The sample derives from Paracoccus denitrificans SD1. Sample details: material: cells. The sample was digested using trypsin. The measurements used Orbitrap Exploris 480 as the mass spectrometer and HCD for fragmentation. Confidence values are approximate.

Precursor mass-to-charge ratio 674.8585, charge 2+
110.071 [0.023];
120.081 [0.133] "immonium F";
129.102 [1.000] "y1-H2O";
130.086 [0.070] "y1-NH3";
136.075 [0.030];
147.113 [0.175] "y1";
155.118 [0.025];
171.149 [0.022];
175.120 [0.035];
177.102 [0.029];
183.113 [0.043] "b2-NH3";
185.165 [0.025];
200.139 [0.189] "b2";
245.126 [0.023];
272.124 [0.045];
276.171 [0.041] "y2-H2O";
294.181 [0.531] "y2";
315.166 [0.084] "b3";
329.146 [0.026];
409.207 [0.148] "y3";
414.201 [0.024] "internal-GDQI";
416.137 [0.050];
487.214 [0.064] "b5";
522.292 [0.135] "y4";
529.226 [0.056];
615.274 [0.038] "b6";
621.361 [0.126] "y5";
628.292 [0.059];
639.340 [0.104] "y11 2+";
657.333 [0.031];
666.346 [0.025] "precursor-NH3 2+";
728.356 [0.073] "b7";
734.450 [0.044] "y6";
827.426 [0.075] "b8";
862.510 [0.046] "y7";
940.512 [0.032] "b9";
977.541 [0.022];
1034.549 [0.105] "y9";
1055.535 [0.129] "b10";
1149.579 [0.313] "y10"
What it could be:
1. AKDGDQIVIDFK - 99%
Modified residues: none
Chemical formula: C60H97N15O20
Error: -0.7 ppm
Bonds covered: 10 of 11
Protein: Trigger factor (tig, A1B0F4)
Protein's organism: Paracoccus denitrificans
Stretches of unproven order: G4-D5